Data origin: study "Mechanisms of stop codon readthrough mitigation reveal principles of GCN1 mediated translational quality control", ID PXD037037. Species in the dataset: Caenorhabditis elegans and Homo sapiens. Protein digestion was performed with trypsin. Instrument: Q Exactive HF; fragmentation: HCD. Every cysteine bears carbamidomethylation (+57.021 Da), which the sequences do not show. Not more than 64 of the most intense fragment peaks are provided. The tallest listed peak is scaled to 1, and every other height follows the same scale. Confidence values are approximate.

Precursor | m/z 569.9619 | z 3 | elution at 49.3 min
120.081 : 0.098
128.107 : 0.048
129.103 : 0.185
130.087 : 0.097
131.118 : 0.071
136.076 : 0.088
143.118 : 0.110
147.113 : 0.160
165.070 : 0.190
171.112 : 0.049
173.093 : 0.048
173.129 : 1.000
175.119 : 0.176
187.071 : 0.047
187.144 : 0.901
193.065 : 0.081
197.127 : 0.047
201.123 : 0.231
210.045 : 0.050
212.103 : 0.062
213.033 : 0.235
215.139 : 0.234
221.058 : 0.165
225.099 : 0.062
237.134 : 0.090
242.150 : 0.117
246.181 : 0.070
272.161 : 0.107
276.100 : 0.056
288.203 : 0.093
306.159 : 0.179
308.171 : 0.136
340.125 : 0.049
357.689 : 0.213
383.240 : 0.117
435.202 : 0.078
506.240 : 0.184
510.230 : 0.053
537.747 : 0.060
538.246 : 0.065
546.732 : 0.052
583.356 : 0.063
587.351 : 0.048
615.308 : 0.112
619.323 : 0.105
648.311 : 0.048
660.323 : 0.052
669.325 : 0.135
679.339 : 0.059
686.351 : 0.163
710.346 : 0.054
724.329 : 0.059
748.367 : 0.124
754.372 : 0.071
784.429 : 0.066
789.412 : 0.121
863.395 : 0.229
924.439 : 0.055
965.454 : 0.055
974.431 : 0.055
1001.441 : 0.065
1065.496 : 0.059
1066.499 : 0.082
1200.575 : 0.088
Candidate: TVAVHSDVDSNSLHVK (secure, 99%)
Modified residues: none; Formula: C72H118N22O26; Calculated monoisotopic mass: 1706.8588 Da; Error: +3.0 ppm; Source protein: Propionyl-CoA carboxylase alpha chain, mitochondrial (pcca-1, Q19842); Organism: Caenorhabditis elegans; Residues whose order the peaks leave open: T1-V2, S6-D7, V8-D9, S12-L13
Assigned peaks: 147.113 y1, 246.181 y2, 383.240 y3, 583.356 y5, 784.429 y7, 1200.575 y11, 669.325 y12^2, 754.372 y14^2, 201.123 b2, 272.161 b3, 710.346 b7, 924.439 b9, 506.240 b10^2, 129.103 y1-H2O, 130.087 y1-NH3, 660.323 y12-H2O^2, 173.129 a2, 308.171 int(AVH), 340.125 int(HSD)